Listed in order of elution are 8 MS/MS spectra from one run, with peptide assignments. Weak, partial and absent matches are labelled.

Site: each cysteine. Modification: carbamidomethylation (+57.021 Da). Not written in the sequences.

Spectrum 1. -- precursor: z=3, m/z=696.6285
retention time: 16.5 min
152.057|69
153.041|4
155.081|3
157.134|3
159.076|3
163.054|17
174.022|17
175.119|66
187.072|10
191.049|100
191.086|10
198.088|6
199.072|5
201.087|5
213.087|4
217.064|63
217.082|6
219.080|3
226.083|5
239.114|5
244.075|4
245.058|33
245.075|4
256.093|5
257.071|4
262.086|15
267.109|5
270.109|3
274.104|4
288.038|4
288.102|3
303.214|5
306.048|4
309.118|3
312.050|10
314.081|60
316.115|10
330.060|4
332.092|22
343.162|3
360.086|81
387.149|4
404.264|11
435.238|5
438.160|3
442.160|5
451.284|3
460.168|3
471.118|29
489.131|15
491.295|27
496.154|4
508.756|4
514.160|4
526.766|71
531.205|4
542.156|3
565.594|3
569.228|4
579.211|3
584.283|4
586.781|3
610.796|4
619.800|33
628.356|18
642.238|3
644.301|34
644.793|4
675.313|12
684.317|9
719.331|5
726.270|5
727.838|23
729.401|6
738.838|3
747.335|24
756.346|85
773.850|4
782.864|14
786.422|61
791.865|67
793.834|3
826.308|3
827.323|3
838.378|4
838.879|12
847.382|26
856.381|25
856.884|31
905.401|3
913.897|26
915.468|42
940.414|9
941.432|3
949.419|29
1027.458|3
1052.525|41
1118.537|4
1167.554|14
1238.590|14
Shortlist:
1. [Carbamyl]-M[Oxidation]ADEAGSEADHEGTHSTKR (99%)
Explained intensity: 62%
Protein: Fibrinogen alpha chain (FGA, P02671)
Neutral mass: 2086.864 Da
What each peak is: y1 at 175.119, y2 at 303.214, y3 at 404.264, y4 at 491.295, y5 at 628.356, y6 at 729.401, y7 at 786.422, y8 at 915.468, y9 at 1052.525, y9++ at 526.766, y10 at 1167.554, y10++ at 584.283, y11 at 1238.590, y11++ at 619.800, y12++ at 684.317, y13++ at 727.838, y14++ at 756.346, y15++ at 791.865, y16++ at 856.381, y17++ at 913.897, y18++ at 949.419, b1 at 191.049, b2 at 262.086, y11-H2O++ at 610.796, y12-H2O++ at 675.313, y14-H2O++ at 747.335, y15-H2O++ at 782.864, y16-H2O++ at 847.382, y18-H2O++ at 940.414, b2-CH4SO at 198.088, b2-H2O at 244.075, b4-CH4SO at 442.160, a1 at 163.054, int GT at 159.076, int AD at 187.072, int SE-H2O at 199.072, int EA at 201.087, int SE at 217.082, int TH at 239.114, int GSE-H2O at 256.093, int HE at 267.109, int GSE at 274.104, int ADE at 316.115, int ADEA at 387.149, y16++ isotope at 856.884

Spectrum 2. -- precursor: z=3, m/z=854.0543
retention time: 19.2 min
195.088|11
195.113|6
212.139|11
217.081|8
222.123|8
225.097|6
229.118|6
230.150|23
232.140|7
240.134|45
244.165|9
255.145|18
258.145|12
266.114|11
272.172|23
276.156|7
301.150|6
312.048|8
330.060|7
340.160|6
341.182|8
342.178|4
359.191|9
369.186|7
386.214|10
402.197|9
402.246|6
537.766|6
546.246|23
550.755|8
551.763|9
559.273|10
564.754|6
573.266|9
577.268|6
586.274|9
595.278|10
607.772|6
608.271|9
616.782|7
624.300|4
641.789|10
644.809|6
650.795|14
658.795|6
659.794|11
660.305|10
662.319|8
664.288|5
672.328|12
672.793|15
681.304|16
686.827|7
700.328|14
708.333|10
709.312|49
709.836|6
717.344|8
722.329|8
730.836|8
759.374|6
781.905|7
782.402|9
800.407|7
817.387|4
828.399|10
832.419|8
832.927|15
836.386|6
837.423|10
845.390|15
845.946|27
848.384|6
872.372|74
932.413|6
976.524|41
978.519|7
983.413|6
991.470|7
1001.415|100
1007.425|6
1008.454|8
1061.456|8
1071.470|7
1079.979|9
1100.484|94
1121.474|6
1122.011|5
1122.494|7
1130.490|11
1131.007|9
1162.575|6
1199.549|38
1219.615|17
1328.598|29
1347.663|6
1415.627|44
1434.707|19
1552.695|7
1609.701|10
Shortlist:
1. [Carbamyl]-EKTKEEYGHSEVVEYYCNPR (98%)
Explained intensity: 61%
Protein: Complement factor H (CFH, P08603)
Neutral mass: 2559.141 Da
What each peak is: y2 at 272.172, y3 at 386.214, y4 at 546.246, y5 at 709.312, y6 at 872.372, y7 at 1001.415, y8 at 1100.484, y9 at 1199.549, y10 at 1328.598, y11 at 1415.627, y12 at 1552.695, y13 at 1609.701, y17++ at 1079.979, y18++ at 1130.490, b2 at 301.150, b3 at 402.197, b8 at 1008.454, b9++ at 573.266, b10++ at 616.782, b11++ at 681.304, b12++ at 730.836, y2-NH3 at 255.145, y3-NH3 at 369.186, y7-H2O at 983.413, y16-NH3++ at 1007.425, y17-NH3++ at 1071.470, b9-NH3++ at 564.754, b10-H2O++ at 607.772, b10-NH3++ at 608.271, b11-NH3++ at 672.793, b12-NH3++ at 722.329, b14-NH3++ at 836.386, p-NH3+++ at 848.384, int GH at 195.088, int KT-H2O at 212.139, int SE at 217.081, int HS at 225.097, int EV at 229.118, int KT at 230.150, int KE-H2O at 240.134, int KE at 258.145, int TKE-H2O at 341.182, int TKE at 359.191

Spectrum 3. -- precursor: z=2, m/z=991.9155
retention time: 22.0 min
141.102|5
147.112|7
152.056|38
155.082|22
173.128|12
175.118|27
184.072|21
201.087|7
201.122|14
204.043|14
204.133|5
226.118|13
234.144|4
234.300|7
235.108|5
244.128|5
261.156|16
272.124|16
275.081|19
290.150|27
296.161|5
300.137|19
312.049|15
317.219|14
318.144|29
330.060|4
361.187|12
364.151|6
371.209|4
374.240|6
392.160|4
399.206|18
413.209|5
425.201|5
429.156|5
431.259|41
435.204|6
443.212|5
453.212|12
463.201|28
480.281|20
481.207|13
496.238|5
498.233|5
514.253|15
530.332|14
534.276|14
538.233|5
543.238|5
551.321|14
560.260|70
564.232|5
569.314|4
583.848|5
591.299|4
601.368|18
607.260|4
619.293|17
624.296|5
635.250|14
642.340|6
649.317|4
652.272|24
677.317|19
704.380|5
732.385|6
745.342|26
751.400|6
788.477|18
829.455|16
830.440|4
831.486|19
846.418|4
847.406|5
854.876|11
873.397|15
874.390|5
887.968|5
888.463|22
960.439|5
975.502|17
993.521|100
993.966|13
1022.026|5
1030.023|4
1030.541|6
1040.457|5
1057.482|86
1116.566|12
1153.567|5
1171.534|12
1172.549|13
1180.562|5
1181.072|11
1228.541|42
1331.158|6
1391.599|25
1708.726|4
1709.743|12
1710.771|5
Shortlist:
1. [Carbamyl]-CAPGYYGNPSQGQPCQR (99%)
Explained intensity: 35%
Protein: Basement membrane-specific heparan sulfate proteoglycan core protein (HSPG2, P98160)
Neutral mass: 1981.816 Da
What each peak is: y1 at 175.118, y3 at 463.201, y4 at 560.260, y6 at 745.342, y7 at 873.397, y8 at 960.439, y9 at 1057.482, y10 at 1171.534, y11 at 1228.541, y12 at 1391.599, y15 at 1708.726, y15++ at 854.876, b1 at 204.043, b2 at 275.081, b4 at 429.156, y4-NH3 at 543.238, y9-NH3 at 1040.457, int APG at 226.118, int PGY at 318.144, int PGYY at 481.207, int PSQGQ at 498.233, int PGYYGN at 652.272

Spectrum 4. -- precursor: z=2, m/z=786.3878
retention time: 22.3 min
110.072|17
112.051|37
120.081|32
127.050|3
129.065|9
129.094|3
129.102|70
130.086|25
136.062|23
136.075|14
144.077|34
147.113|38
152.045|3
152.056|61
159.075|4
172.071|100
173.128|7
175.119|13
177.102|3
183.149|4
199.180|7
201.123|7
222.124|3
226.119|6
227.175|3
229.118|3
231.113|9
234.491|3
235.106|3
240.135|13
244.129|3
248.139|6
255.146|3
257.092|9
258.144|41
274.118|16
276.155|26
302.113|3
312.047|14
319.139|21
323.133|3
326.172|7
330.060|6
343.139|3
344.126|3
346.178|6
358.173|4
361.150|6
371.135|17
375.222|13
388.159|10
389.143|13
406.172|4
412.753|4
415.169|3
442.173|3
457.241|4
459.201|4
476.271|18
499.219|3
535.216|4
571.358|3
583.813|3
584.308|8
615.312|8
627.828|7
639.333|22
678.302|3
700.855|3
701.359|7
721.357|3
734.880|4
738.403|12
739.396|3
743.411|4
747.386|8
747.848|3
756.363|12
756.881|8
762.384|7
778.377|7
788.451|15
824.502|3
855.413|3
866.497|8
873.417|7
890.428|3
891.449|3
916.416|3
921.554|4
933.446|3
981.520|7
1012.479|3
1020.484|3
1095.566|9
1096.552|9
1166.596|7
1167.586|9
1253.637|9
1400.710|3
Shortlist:
1. [Carbamyl]-QFSANDKVYTVEK (99%)
Explained intensity: 54%
Protein: Phosphoglucomutase-1 (PGM1, P36871)
Neutral mass: 1570.761 Da
What each peak is: y1 at 147.113, y2 at 276.155, y3 at 375.222, y4 at 476.271, y5 at 639.333, y6 at 738.403, y7 at 866.497, y8 at 981.520, y9 at 1095.566, y10 at 1166.596, y11 at 1253.637, y12 at 1400.710, y12++ at 700.855, b1 at 172.071, b2 at 319.139, b3 at 406.172, b8 at 933.446, y1-H2O at 129.102, y1-NH3 at 130.086, y2-H2O at 258.144, b2-NH3 at 302.113, b3-H2O at 388.159, b3-NH3 at 389.143, b4-H2O at 459.201, b8-NH3 at 916.416, a1 at 144.077, int SA at 159.075, int TV-CO at 173.128, int TV at 201.123, int VE at 229.118, int FS at 235.106, int DK at 244.129, int NDK at 358.173, int NDKV at 457.241, imm(F) at 120.081, imm(Y) at 136.075

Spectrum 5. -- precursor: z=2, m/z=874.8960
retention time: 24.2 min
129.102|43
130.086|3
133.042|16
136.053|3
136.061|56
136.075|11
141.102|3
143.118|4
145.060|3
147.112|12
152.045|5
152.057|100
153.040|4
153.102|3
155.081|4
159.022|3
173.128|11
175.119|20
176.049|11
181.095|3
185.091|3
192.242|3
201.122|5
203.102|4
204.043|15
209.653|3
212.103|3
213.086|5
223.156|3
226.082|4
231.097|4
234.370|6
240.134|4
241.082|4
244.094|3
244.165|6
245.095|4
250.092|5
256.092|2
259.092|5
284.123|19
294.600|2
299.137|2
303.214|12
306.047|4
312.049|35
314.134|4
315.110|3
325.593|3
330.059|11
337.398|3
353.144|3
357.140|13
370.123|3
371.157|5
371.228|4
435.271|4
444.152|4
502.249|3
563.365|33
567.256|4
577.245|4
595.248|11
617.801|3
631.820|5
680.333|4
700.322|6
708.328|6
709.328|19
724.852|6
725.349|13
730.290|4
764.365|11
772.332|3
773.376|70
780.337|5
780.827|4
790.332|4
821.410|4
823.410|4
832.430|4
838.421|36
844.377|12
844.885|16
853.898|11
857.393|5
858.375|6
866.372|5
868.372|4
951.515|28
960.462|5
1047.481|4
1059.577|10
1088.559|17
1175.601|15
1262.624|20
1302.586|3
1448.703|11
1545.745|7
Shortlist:
1. [Carbamyl]-CPGESSHICDFIRK (99%)
Explained intensity: 42%
Protein: Palmitoyl-protein thioesterase 1 (PPT1, P50897)
Neutral mass: 1747.777 Da
What each peak is: y1 at 147.112, y2 at 303.214, y4 at 563.365, y6 at 838.421, y7 at 951.515, y8 at 1088.559, y9 at 1175.601, y10 at 1262.624, y10++ at 631.820, y12 at 1448.703, y12++ at 724.852, y13 at 1545.745, y13++ at 773.376, b1 at 204.043, y1-H2O at 129.102, y1-NH3 at 130.086, y6-NH3 at 821.410, y13-H2O++ at 764.365, a1 at 176.049, p-NH3++ at 866.372, int PGE at 284.123, int PGES at 371.157, int PGESSH at 595.248, imm(C(cam)) at 133.042

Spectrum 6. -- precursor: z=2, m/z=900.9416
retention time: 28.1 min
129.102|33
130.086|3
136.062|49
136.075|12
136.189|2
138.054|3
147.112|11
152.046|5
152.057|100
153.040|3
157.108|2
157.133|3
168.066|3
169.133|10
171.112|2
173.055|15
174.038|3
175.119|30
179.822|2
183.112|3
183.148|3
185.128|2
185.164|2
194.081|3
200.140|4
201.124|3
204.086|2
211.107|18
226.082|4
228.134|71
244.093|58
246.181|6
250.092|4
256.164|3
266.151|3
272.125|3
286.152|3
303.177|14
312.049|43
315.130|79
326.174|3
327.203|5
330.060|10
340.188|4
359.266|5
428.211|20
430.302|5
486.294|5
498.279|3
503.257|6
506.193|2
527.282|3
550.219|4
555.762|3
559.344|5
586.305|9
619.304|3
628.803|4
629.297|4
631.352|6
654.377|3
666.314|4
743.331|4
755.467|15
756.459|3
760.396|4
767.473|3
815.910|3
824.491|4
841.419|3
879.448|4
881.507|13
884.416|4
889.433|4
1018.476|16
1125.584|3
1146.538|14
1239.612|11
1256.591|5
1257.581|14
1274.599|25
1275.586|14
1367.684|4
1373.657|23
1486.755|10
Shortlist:
1. [Carbamyl]-EAALVQQEEEKAEQR (99%)
Explained intensity: 39%
Protein: Spliceosome associated factor 3, U4/U6 recycling protein (SART3, Q15020)
Neutral mass: 1799.869 Da
What each peak is: y1 at 175.119, y2 at 303.177, y4 at 503.257, y5 at 631.352, y6 at 760.396, y7 at 889.433, y8 at 1018.476, y9 at 1146.538, y10 at 1274.599, y11 at 1373.657, y12 at 1486.755, b1 at 173.055, b2 at 244.093, b3 at 315.130, b4 at 428.211, b5 at 527.282, y1-H2O at 157.108, y2-NH3 at 286.152, y10-H2O at 1256.591, y10-NH3 at 1257.581, y10-H2O++ at 628.803, y10-NH3++ at 629.297, b2-H2O at 226.082, int AAL at 256.164

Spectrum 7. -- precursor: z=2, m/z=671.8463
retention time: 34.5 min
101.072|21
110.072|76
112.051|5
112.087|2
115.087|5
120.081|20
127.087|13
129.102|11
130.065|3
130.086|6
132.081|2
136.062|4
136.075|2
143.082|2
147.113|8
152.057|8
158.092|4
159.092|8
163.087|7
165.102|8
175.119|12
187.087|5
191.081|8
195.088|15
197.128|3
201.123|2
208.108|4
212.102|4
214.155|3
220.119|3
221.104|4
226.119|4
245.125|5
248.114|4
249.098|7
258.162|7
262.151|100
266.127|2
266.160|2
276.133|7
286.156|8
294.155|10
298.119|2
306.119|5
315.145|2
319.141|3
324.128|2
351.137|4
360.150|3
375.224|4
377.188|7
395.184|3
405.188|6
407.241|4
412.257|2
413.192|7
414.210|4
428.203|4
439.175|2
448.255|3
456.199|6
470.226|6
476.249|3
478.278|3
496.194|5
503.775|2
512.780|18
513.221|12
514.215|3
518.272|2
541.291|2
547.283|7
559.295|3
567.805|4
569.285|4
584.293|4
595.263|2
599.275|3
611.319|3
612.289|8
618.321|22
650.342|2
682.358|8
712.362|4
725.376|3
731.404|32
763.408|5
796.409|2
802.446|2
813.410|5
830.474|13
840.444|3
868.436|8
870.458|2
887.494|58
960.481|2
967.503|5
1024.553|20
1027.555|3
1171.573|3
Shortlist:
1. [Carbamyl]-FQHGVIAAVDSR (99%)
Explained intensity: 66%
Protein: Proteasome subunit beta type-8 (PSMB8, P28062)
Neutral mass: 1341.678 Da
What each peak is: y1 at 175.119, y2 at 262.151, y4 at 476.249, y5 at 547.283, y6 at 618.321, y7 at 731.404, y8 at 830.474, y9 at 887.494, y10 at 1024.553, y10++ at 512.780, b1 at 191.081, b2 at 319.141, b3 at 456.199, b4 at 513.221, b5 at 612.289, b6 at 725.376, b7 at 796.409, y1-NH3 at 158.092, y2-NH3 at 245.125, y3-NH3 at 360.150, y10-H2O++ at 503.775, y11-H2O++ at 567.805, b3-NH3 at 439.175, b4-NH3 at 496.194, b5-NH3 at 595.263, a1 at 163.087, a3 at 428.203, a5 at 584.293, int AA-CO at 115.087, int AA at 143.082, int HG at 195.088, int QH at 266.127, int HGV at 294.155, int HGVI at 407.241, imm(Q) at 101.072, imm(H) at 110.072, imm(R-NH3) at 112.087, imm(F) at 120.081

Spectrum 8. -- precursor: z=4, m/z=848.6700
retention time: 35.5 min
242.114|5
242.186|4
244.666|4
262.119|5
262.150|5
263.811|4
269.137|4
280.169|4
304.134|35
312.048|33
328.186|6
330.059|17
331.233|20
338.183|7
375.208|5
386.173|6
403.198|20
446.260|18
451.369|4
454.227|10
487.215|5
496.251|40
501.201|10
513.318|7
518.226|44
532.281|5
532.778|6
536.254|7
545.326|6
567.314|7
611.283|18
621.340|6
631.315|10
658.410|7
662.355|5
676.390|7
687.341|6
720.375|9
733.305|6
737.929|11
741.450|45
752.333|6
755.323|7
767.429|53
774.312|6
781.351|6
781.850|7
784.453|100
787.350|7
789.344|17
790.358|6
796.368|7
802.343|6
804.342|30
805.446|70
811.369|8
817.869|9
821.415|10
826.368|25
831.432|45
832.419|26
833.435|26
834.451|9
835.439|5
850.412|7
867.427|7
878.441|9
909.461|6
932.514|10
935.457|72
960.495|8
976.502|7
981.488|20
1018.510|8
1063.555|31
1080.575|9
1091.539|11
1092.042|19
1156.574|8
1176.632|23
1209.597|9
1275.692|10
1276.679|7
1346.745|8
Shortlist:
1. ILNNGHAFNVEFDDSQ[Deamidated]DKAVLKGGPLDGTYR (75%)
2. ILNNGHAFNVEFDDSQDKAVLKGGPLDGTYR with an M+1 precursor (20%)
Either deamidation, or the instrument picked a heavier isotope.
Protein: Carbonic anhydrase 2 (CA2, P00918)
Neutral mass: 3390.651 Da
What each peak is, taking the likeliest candidate: y2 at 338.183, y4 at 496.251, y5 at 611.283, y7 at 821.415, y8 at 878.441, y9 at 935.457, y10 at 1063.555, y10++ at 532.281, y11 at 1176.632, y12 at 1275.692, y13 at 1346.745, y14++ at 737.929, y19++ at 1018.510, y20++ at 1092.042, y21++ at 1156.574, b7 at 720.375, b9 at 981.488, b10 at 1080.575, b11 at 1209.597, b8-NH3 at 850.412, y10++ isotope at 532.778

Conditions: This sample is of Homo sapiens origin. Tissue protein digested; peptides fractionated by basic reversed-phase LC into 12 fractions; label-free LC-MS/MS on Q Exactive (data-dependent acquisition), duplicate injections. Conditions of this sample: material: lung tissue; clinical group: lung squamous cell carcinoma tumor; method: label-free LC-MS/MS, Q Exactive, basic reversed-phase fractionation; fraction: bRPLC fraction 05. Proteins were cut into peptides with trypsin. The experiment used HCD for fragmentation.